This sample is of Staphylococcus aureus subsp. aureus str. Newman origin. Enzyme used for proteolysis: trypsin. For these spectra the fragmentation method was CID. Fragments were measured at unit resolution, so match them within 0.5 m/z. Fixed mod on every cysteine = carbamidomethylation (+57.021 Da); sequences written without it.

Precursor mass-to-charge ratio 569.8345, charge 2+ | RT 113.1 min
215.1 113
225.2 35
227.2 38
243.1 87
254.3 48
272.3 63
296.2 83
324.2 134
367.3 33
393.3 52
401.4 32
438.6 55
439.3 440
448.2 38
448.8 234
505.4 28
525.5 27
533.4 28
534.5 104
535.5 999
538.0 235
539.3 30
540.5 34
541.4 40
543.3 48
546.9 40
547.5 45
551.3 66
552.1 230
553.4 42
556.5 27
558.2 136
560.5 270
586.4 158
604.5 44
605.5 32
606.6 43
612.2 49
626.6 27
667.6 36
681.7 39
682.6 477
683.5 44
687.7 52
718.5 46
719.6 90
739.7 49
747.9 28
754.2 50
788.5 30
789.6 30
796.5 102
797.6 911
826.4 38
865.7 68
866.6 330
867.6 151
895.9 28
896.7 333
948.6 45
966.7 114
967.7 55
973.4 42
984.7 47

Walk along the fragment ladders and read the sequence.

From precursor m/z 569.8345 and charge 2+, the neutral mass comes to 1137.654 Da.

Starting from water plus a proton (19.018), the y series reads from the C-terminus:
y 254.3: +235.3 = a gap that this step does not resolve
y 367.3: +113.0 = L/I
y 535.5: +168.2 = perhaps A + P (order unknown)
y 682.6: +147.1 = F
y 797.6: +115.0 = D
y 896.7: +99.1 = V
Delta mass, final y ion to intact peptide (MH+): 242.0 = perhaps E + L/I, or K/Q + N (order unknown)

The b-ion series, read from the N-terminus, with a start of 1.007 (one proton):
b2 243.1: +242.1 = perhaps E + L/I, or K/Q + N (order unknown)
b 604.5: +361.4 = a gap that this step does not resolve
b 984.7: +380.2 = a gap that this step does not resolve
Beyond the last b ion, up to the whole peptide (MH+, less water): 136.0 = a gap that this step does not resolve

Across the two ladders, b 984.7 to the complement of y 254.3: 99.3 = V

Result: (242.1 Da)VDF(168.2 Da)LV(136.0 Da), incomplete where a mass is shown. I and L are not distinguished.

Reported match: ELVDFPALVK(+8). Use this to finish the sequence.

EL weighs 242.127, for the gap of 242.1.
PA weighs 168.090, for the gap of 168.2.
K(+8) weighs 136.109, for the gap of 136.0.
Its calculated mass is 1137.653 Da, and the precursor gives 1137.654.

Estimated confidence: 99%
Assigned peaks: {"254.3": "y2", "367.3": "y3", "535.5": "y5", "682.6": "y6", "797.6": "y7", "896.7": "y8", "448.8": "y8^2", "243.1": "b2", "604.5": "b5", "984.7": "b9", "225.2": "b2-H2O", "324.2": "b3-H2O", "439.3": "b4-H2O", "586.4": "b5-H2O", "966.7": "b9-H2O", "215.1": "a2", "967.7": "b9-H2O isotope"}